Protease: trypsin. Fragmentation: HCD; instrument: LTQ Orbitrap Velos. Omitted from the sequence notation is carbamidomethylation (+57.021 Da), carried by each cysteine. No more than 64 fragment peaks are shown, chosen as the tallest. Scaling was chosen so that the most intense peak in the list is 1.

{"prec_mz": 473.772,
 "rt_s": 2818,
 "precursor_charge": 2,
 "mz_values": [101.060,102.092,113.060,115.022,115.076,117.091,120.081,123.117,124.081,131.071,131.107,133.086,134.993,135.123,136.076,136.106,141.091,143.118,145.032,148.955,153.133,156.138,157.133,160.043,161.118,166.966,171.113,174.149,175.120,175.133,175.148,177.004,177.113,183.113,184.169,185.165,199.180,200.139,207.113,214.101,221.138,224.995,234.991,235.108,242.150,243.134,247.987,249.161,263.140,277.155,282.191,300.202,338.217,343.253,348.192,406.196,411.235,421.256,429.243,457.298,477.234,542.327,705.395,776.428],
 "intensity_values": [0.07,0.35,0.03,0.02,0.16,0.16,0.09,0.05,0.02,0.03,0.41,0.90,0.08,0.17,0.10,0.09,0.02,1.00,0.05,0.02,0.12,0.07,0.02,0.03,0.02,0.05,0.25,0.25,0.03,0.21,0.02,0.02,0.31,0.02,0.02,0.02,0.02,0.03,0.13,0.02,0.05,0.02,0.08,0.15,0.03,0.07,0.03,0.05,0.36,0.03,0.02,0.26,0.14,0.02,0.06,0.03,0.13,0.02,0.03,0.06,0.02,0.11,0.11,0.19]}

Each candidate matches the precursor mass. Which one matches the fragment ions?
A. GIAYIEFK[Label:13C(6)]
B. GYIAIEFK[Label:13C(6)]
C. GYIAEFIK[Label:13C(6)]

GIAYIEFK[Label:13C(6)] (A). A count of matched b and y ions gives 8 for A, 4 for B and 2 for C.

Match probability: 99%
Matched peaks:
* 120.081 = imm(F)
* 135.123 = y1-18
* 136.076 = imm(Y)
* 136.106 = y1-17
* 143.118 = a2
* 153.133 = y1
* 171.113 = b2
* 242.150 = b3
* 282.191 = y2-18
* 300.202 = y2
* 348.192 = int(IAY)
* 406.196 = int(YIE)
* 411.235 = y3-18
* 429.243 = y3
* 477.234 = int(AYIE)
* 542.327 = y4
* 705.395 = y5
* 776.428 = y6